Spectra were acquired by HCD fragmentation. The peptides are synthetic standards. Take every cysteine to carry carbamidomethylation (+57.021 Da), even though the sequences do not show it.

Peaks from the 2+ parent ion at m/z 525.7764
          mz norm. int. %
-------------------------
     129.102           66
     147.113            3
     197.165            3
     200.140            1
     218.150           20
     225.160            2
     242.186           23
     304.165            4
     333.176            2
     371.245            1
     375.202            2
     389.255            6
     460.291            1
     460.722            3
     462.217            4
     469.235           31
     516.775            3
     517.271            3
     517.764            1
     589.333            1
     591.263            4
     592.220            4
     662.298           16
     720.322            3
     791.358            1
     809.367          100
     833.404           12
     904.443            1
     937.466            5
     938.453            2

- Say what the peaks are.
  129.102  y1-H2O
147.113  y1
200.140  y2-H2O
218.150  y2
225.160  b2-NH3
242.186  b2
333.176  y3
371.245  b3-H2O
389.255  b3
460.291  b4
460.722  y8-NH3++
462.217  y4
469.235  y8++
516.775  parent-H2O++
589.333  b5
591.263  y5
662.298  y6
791.358  y7-H2O
809.367  y7
833.404  b7
904.443  b8
937.466  y8

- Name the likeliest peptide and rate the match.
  {"IKFAEEDAK": 0.99}

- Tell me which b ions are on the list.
  b2, b3, b4, b5, b7 and b8.

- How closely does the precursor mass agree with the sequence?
  Compared with the calculated m/z (525.7769), the error amounts to -1.0 ppm.

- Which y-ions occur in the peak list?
  y1, y2, y3, y4, y5, y6, y7 and y8.